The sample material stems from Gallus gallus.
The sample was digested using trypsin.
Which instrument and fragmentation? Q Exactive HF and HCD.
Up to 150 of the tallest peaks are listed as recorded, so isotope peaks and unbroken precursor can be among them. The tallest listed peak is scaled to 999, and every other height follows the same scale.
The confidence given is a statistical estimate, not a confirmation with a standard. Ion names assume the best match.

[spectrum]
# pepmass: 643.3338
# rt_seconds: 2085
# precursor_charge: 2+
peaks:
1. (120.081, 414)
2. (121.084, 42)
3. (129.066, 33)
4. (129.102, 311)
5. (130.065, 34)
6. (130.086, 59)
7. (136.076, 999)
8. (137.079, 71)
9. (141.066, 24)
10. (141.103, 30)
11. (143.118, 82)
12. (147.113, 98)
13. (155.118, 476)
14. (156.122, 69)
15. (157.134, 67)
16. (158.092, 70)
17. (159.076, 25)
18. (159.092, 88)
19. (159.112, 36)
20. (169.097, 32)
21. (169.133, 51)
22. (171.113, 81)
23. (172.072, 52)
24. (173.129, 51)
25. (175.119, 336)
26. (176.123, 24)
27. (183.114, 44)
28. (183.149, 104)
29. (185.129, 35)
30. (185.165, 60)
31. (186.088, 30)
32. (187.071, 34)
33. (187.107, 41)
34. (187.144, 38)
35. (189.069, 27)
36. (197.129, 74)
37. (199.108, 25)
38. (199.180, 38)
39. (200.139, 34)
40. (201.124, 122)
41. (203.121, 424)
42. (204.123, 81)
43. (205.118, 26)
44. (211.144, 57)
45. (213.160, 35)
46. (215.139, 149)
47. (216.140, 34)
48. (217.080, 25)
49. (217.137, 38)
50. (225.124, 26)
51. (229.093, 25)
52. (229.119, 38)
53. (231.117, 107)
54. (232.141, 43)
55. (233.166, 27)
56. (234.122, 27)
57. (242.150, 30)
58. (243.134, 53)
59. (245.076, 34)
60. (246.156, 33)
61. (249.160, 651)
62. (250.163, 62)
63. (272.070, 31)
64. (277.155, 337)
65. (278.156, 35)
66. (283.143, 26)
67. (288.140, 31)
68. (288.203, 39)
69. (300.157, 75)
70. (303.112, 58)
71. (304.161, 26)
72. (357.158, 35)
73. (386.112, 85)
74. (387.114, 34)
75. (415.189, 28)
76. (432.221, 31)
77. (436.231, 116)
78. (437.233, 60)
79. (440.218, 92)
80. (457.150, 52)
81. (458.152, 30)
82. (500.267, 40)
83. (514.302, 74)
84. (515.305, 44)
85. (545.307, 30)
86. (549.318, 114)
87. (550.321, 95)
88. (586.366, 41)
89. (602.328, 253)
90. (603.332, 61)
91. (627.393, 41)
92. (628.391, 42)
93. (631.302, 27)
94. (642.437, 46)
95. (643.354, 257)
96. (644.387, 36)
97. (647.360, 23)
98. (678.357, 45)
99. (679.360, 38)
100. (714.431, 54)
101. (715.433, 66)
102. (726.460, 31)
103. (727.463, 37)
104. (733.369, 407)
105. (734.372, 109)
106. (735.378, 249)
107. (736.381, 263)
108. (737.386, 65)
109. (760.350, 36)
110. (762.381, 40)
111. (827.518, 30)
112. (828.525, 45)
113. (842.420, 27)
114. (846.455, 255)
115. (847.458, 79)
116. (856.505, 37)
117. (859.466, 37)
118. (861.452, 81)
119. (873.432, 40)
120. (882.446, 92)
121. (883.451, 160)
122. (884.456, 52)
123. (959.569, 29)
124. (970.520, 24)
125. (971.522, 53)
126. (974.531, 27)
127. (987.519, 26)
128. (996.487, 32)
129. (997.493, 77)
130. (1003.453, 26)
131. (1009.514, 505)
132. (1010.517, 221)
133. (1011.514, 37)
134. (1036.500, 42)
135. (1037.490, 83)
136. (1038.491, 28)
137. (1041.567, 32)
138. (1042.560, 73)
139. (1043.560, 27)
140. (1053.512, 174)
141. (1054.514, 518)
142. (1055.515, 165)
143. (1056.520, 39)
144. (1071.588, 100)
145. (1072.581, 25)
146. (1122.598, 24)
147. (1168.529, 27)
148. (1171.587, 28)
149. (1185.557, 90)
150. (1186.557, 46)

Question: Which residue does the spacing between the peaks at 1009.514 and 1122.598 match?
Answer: The spacing comes out at 113.084. That corresponds to leucine or isoleucine (L/I), residue mass 113.084.

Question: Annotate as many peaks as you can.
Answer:
ion	m/z
y1	175.119
y2	304.161
y3	432.221
y4	545.307
y5	602.328
y6	733.369
y7	846.455
y8	1009.514
y9	1122.598
b2	277.155
b3	440.218
y1-NH3	158.092
y3-NH3	415.189
a2	249.160
immonium Y	136.076
immonium Y isotope	137.079
y1 isotope	176.123
a2 isotope	250.163
b2 isotope	278.156
y5 isotope	603.332
y6 isotope	734.372
y7 isotope	847.458
y8 isotope	1010.517
y8 2nd isotope	1011.514

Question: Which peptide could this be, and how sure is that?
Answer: YIYLMGIQER
Probability: 99%
Other contenders: none found

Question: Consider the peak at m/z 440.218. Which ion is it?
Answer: Ion: b3. m/z: 440.218. Corresponds to the first 3 residues (YIY), charge 1+.

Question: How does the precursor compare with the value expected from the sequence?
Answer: The computed m/z is 643.3341; the error is therefore -0.5 ppm.

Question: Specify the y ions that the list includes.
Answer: y1, y2, y3, y4, y5, y6, y7, y8 and y9.

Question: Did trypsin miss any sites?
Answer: Zero missed sites.